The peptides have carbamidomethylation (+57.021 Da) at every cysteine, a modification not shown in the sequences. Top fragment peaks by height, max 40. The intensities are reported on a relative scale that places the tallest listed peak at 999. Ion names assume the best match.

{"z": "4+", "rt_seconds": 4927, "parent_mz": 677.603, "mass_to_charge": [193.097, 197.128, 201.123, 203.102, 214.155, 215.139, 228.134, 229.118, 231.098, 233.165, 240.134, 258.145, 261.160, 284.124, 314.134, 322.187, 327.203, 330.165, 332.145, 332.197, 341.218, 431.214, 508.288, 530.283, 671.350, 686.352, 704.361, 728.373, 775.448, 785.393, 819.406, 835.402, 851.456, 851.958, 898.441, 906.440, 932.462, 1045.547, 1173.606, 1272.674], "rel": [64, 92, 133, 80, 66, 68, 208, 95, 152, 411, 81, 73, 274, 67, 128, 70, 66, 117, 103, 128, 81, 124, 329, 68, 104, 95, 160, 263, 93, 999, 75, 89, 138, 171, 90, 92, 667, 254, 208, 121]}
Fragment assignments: 201.123 -> VT internal, 203.102 -> TT internal, 228.134 -> VQ internal, 229.118 -> EV internal, 231.098 -> ET internal, 233.165 -> a(2), 261.160 -> b(2), 314.134 -> TTE-H2O internal, 327.203 -> VVQ internal, 330.165 -> TEV internal, 332.145 -> TTE internal, 332.197 -> b(3), 341.218 -> VQL internal, 431.214 -> VTTE internal, 508.288 -> y(4), 671.350 -> y(5), 686.352 -> b(7)-H2O, 704.361 -> b(7), 728.373 -> y(6), 785.393 -> y(7), 835.402 -> b(8), 906.440 -> b(9), 932.462 -> y(8), 1045.547 -> y(9), 1173.606 -> y(10), 1272.674 -> y(11)
What it could be:
- LFAAETAMAVTTEVVQLFGGYGYIR (prob. 99%)
PTMs: none | Calculated mass: 2706.3727 Da | Explained intensity: 82% | Organism: Roseburia intestinalis | Order taken from the database: L1-F2, A4-A7, V10-V14, G22-R25

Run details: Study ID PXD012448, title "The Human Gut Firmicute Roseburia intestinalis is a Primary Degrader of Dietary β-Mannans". Sample organism: Roseburia intestinalis L1-82. Protein digestion was performed with trypsin. Instrument used: Q Exactive. Fragmentation used: HCD.